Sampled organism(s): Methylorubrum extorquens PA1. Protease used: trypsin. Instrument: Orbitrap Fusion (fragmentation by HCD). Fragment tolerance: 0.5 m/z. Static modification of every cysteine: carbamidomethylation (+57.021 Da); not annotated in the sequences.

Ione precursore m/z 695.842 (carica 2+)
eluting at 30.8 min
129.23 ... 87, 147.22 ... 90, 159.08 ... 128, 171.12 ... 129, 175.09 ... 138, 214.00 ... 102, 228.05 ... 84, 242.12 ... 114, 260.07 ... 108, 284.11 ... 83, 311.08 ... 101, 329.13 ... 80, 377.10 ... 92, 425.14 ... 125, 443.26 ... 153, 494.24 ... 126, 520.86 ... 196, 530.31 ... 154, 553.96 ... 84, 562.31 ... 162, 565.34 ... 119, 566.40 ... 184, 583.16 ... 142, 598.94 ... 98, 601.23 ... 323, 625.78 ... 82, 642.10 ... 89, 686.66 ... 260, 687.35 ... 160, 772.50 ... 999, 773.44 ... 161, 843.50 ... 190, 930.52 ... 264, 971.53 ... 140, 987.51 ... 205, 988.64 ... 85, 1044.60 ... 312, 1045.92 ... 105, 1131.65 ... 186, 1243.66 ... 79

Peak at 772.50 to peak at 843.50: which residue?
A residue mass of 71.04, that of alanine (A), matches the observed gap of 71.00.

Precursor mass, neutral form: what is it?
1389.669 Da; that is (m/z − 1.00728) times 2.

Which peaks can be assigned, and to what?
{"175.09": "y1 +R", "377.10": "y3 +AM", "562.31": "y5 +GQ", "772.50": "y7 +PL", "843.50": "y8 +A", "930.52": "y9 +S", "987.51": "y10 +G", "494.24": "y10++", "1044.60": "y11 +G", "1131.65": "y12 +S", "566.40": "y12++", "159.08": "b2 +TG", "260.07": "b3 +T", "242.12": "b3-H2O", "329.13": "b4-H2O", "443.26": "b6-H2O", "530.31": "b7-H2O", "601.23": "b8-H2O", "773.44": "y7 isotope", "988.64": "y10 isotope"}

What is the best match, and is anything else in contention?
1. TGTSGGSAPLGQAMR	99%

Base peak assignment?
m/z 772.50 = y7; the last 7 residues (PLGQAMR), charge 1+.